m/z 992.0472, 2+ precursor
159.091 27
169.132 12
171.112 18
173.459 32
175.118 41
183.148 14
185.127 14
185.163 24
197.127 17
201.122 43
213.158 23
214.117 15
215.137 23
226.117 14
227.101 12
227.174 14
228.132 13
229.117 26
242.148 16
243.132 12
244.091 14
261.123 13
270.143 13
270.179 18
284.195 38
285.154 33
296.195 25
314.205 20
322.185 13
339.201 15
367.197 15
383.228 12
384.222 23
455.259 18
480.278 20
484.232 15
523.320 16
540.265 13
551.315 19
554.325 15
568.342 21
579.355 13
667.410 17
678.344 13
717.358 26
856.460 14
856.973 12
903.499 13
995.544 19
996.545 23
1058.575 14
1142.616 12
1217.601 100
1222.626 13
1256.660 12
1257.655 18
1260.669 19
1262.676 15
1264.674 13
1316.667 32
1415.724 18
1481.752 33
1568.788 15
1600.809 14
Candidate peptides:
- IGLVNAVVPAEELMATVEK (confidence 0.90)
Mods: none; Elemental formula: C88H151N21O28S; Calculated monoisotopic mass: 1982.0758 Da; Explained intensity: 33%; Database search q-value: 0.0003; Order taken from the database: I1-G2, N5-A6, P9-L13, M14-K19
Fragment assignments:
171.112	b2
270.179	int. GLV
284.195	b3
285.154	int. VNA
296.195	int. VVP
384.222	int. GLVN
480.278	b5-NH3
540.265	int. PAEEL
551.315	b6-NH3
568.342	b6
667.410	b7
678.344	y6
1217.601	y11
1316.667	y12
1415.724	y13
1600.809	y15

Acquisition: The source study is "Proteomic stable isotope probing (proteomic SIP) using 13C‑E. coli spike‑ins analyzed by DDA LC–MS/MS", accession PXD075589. The sample: organism: mouse gut microbiome with Escherichia coli spike-in; material: feces peptides spiked with E. coli peptides; treatment: 13C-labeled E. coli peptide spike-in; dose: 50 atom% 13C. Proteins were proteolysed with trypsin. Note that the data were acquired on Orbitrap Fusion with HCD fragmentation.